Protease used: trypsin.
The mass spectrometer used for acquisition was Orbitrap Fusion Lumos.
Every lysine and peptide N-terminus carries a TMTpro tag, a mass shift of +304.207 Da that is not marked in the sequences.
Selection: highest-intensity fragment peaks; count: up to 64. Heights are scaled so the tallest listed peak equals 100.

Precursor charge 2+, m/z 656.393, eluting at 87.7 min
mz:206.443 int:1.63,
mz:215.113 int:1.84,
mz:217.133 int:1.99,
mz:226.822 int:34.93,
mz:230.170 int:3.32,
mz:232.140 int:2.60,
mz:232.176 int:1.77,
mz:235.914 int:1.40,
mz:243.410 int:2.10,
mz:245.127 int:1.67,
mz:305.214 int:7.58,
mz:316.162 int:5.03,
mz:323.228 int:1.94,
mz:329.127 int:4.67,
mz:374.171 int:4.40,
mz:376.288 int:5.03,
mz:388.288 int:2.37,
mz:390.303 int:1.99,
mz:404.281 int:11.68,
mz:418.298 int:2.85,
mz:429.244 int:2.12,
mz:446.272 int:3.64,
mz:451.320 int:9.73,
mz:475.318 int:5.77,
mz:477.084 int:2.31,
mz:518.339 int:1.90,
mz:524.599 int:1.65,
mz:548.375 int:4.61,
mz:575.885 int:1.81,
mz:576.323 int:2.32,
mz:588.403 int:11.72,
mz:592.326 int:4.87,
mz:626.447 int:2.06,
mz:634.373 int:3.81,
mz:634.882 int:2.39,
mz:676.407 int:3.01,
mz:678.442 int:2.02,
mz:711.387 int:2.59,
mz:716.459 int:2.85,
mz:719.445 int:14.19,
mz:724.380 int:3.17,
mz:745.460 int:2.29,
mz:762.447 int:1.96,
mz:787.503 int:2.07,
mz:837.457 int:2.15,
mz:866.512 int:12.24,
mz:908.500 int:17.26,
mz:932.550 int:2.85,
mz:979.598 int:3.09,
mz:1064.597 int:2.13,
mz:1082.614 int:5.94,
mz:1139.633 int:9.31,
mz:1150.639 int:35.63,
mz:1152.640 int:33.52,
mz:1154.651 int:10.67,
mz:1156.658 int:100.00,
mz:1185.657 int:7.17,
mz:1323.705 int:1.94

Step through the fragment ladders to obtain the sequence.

With a charge of 2+, the precursor at m/z 656.393 amounts to 1310.771 Da as a neutral molecule.

y ladder, starting at 19.018 for water plus a proton, read from the C-terminus:
y2 232.140: +213.122 = a gap that could be G + R, or N + V
y4 446.272: +214.132 = a gap that could be L/I + T
y6 724.380: +278.108 = a gap that could be D + Y, or F + M
y7 837.457: +113.077 = L/I
y8 908.500: +71.043 = A
Between the last y ion and the whole peptide (MH+): 403.28 = V with the terminal +304.21

b ladder from the N-terminus, baseline proton = 1.007:
b1 404.281: +403.274 = V with the terminal +304.21
b2 475.318: +71.037 = A
b3 588.403: +113.085 = L/I
b4 719.445: +131.042 = M
b5 866.512: +147.067 = F
b6 979.598: +113.086 = L/I
Final b -> MH+ less water: 314.17 = an unassigned stretch

Between the cleavages of b 979.598 and y 232.140, by the precursor mass: 101.05 = T

Reading, N- to C-terminus: VALMFLT(213.122 Da) (unresolved stretches are given as masses). L is written for L/I.

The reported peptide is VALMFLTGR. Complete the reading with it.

213.122 = GR (calculated 213.123)
Total: 1310.771 Da calculated, 1310.771 Da from the precursor.

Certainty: near certain
Peak assignments:
m/z 232.140: y(2)
m/z 446.272: y(4)
m/z 724.380: y(6)
m/z 837.457: y(7)
m/z 908.500: y(8)
m/z 404.281: b(1)
m/z 475.318: b(2)
m/z 588.403: b(3)
m/z 719.445: b(4)
m/z 866.512: b(5)
m/z 979.598: b(6)
m/z 215.113: y(2)-NH3
m/z 316.162: y(3)-NH3
m/z 429.244: y(4)-NH3
m/z 376.288: a(1)
m/z 305.214: tag ion